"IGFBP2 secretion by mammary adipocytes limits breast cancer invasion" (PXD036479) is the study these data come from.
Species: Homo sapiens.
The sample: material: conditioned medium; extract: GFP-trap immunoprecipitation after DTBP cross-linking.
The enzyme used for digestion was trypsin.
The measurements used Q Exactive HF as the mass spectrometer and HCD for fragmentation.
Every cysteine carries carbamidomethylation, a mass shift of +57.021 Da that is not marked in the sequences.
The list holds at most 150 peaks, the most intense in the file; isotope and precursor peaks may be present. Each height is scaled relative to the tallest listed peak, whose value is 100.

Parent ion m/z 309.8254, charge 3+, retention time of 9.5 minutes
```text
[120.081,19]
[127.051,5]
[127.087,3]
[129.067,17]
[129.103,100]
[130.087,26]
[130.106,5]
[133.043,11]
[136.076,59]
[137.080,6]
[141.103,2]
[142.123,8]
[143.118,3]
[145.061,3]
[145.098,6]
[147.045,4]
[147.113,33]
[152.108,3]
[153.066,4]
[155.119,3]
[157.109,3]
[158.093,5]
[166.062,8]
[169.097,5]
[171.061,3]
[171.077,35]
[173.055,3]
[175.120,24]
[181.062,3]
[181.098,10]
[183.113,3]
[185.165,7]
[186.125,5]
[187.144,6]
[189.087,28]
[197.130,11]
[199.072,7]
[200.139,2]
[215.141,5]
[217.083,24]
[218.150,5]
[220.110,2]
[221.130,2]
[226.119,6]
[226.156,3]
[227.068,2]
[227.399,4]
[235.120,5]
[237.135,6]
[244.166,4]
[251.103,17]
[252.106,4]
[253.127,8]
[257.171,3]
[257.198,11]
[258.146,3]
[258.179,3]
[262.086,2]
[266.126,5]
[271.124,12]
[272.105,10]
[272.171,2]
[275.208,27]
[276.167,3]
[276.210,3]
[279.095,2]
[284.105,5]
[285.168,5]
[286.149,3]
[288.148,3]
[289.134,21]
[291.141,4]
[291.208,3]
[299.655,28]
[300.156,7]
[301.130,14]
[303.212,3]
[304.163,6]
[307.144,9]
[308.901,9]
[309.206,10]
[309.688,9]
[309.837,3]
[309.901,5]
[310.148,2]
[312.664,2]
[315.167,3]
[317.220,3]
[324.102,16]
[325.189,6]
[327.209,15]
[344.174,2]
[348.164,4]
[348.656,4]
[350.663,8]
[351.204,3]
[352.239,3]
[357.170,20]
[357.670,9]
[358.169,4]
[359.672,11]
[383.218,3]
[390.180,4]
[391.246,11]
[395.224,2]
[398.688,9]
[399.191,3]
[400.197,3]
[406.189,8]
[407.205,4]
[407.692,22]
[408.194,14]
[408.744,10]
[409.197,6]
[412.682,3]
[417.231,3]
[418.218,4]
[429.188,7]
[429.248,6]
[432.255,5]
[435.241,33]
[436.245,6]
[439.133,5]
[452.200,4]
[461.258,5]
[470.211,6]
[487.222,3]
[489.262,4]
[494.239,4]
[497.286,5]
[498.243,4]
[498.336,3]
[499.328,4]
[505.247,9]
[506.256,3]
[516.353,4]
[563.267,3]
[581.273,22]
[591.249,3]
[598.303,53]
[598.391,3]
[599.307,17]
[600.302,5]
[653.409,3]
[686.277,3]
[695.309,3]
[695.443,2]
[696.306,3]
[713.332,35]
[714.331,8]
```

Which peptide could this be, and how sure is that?
LTDYCKK
How sure: 99%

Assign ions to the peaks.
129.103: y1-H2O
136.076: imm(Y)
598.303: y4
713.332: y5
435.241: y3
147.113: y1
299.655: y4++
275.208: y2
130.087: y1-NH3
581.273: y4-NH3
407.692: y6++
357.170: y5++
599.307: y4 iso1
408.194: y6++ iso1
133.043: imm(C(cam))
197.130: b2-H2O
257.198: y2-H2O
398.688: y6-H2O++
357.670: y5++ iso1
714.331: y5 iso1
300.156: y4++ iso1
187.144: a2
137.080: imm(Y) iso1
436.245: y3 iso1
439.133: int DYC
130.106: y1-H2O iso1
215.141: b2
358.169: y5++ iso2
418.218: y3-NH3
348.164: y5-H2O++
452.200: int YCK
291.141: y4-NH3++
348.656: y5-NH3++
417.231: y3-H2O
258.179: y2-NH3
696.306: y5-NH3
276.210: y2 iso1
399.191: y6-H2O++ iso1

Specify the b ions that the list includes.
b2.

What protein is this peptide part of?
Leucine-rich PPR motif-containing protein, mitochondrial (LRPPRC, P42704), residues 390 to 396.